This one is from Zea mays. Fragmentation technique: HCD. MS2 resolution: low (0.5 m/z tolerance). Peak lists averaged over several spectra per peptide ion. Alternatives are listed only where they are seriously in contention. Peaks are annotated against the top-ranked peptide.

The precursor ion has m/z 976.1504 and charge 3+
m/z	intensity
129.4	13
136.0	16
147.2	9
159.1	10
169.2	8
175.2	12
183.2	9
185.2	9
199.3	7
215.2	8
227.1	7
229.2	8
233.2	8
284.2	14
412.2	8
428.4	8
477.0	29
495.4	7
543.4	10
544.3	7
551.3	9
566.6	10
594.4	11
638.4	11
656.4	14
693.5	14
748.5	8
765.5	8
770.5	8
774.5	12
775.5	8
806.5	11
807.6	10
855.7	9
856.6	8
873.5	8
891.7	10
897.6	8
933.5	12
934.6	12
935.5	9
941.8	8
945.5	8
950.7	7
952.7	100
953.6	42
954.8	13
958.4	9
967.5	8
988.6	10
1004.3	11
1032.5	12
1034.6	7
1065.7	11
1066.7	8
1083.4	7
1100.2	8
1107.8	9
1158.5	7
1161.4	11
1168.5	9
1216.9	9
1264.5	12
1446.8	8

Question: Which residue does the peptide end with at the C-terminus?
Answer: K (lysine).

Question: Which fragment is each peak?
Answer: y9+ (952.7) | y9+ isotope (953.6) | y9++ (477.0) | Imm-Y (136.0) | b7+ (656.4) | b3+ (284.2) | y9-H2O+ (934.6) | b10+ (1032.5) | b9+ (933.5) | y10+ (1065.7) | b7-H2O+ (638.4) | b6+ (543.4) | y8+ (855.7) | y9-H2O+ isotope (935.5) | y1+ (147.2) | b5+ (412.2) | b8+ (770.5) | y13+ (1446.8) | b2+ (169.2) | y8++ (428.4) | y10+ isotope (1066.7)

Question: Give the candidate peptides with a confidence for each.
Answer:
1. PADGAMINYVEGDM(+15.99)FSFIPPAQTVVLK (prob. 0.99)

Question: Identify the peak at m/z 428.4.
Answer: The annotation at m/z 428.4 is y8++, which stands for the last 8 residues (PAQTVVLK), charge 2+.

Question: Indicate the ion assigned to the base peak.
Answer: Peak m/z 952.7 -> y9+: the last 9 residues (PPAQTVVLK), charge 1+.